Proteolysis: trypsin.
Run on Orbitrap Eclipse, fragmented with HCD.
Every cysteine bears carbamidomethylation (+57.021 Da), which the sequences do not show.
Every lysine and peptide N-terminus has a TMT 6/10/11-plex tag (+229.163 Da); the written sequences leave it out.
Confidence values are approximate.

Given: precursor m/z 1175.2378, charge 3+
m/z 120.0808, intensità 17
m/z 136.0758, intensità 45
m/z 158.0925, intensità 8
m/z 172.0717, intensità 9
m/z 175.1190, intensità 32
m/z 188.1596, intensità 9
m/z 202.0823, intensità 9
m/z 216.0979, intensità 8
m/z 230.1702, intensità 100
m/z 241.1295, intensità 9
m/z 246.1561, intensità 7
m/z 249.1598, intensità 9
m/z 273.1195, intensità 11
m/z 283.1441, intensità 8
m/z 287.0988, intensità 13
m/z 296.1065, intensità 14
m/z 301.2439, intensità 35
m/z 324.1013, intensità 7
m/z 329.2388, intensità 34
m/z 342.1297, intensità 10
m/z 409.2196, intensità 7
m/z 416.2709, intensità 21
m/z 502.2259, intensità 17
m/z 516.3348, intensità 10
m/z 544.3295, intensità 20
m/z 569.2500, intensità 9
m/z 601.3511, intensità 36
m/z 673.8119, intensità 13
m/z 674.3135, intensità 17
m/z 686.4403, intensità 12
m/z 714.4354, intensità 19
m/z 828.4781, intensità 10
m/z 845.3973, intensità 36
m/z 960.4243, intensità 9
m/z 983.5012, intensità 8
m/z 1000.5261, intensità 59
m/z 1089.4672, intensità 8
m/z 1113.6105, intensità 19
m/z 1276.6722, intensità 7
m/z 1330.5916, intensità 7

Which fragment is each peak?
Imm-F: 120.0808
Imm-Y: 136.0758
y1-NH3: 158.0925
internal-NG: 172.0717
y1: 175.1190
internal-SN: 202.0823
internal-SQ: 216.0979
tag ion: 230.1702
y2: 246.1561
internal-SQG: 273.1195
internal-NGD: 287.0988
internal-CY-CO: 296.1065
a1: 301.2439
internal-CY: 324.1013
b1: 329.2388
internal-PED: 342.1297
y3: 409.2196
b2: 416.2709
internal-EDTR: 502.2259
a3: 516.3348
b3: 544.3295
y4: 569.2500
b4: 601.3511
y10++: 673.8119
y10++ iso1: 674.3135
a5: 686.4403
b5: 714.4354
b6: 828.4781
y6: 845.3973
y7: 960.4243
b8-NH3: 983.5012
b8: 1000.5261
y8: 1089.4672
b9: 1113.6105
b10: 1276.6722

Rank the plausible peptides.
VSQGLNGDLYFSNVLPEDTREDYICYAR (0.99)